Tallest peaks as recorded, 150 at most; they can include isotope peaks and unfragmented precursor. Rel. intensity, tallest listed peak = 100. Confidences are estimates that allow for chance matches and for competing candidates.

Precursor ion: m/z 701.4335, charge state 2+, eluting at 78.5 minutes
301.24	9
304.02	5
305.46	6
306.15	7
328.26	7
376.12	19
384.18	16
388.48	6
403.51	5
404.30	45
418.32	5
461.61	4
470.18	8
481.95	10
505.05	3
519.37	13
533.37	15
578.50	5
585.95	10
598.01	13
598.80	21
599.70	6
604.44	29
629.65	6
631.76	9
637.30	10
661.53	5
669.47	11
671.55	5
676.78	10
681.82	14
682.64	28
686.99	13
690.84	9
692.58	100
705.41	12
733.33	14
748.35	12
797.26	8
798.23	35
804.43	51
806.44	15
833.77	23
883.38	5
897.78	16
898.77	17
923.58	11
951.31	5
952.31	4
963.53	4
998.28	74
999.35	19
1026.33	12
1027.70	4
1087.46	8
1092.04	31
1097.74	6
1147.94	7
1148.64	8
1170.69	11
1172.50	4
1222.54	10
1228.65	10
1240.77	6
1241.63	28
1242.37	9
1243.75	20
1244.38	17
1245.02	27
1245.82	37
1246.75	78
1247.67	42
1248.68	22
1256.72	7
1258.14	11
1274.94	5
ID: [+304.2071]-VTVEAFK[+304.2071]
Chance of being right: 98%
Chemical formula: C53[13C]14H110N10[15N]4O17
Theoretical neutral mass: 1400.8524 Da
Error: +0.0 ppm
Intensity explained: 33%
Protein match: Proteasome assembly chaperone 1 (Psmg1, Q9JK23)
Position in protein: 246-252
Taxon: Mus musculus
Matched peaks:
  692.58 precursor-H2O++
  998.28 y6
  804.43 b5
  404.30 b1
  798.23 y4
  604.44 b3
  999.35 y6 13C
  376.12 a1
  897.78 y5
  733.33 b4
  669.47 y3

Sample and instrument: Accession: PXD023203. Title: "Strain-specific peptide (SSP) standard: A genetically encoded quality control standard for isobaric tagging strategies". The sample comes from Mus musculus. Experimental condition: material: liver; mixed channels: liver from 8 mouse strains (129S1/SvImJ, A/J, C57BL/6J, CAST/EiJ, NOD/ShiLtJ, NZO/HlLtJ, PWK/PhJ, WSB/EiJ). Enzyme: trypsin. MS instrument: Orbitrap Eclipse | fragmentation: CID. Low-resolution MS/MS; allow 0.5 m/z on fragment masses.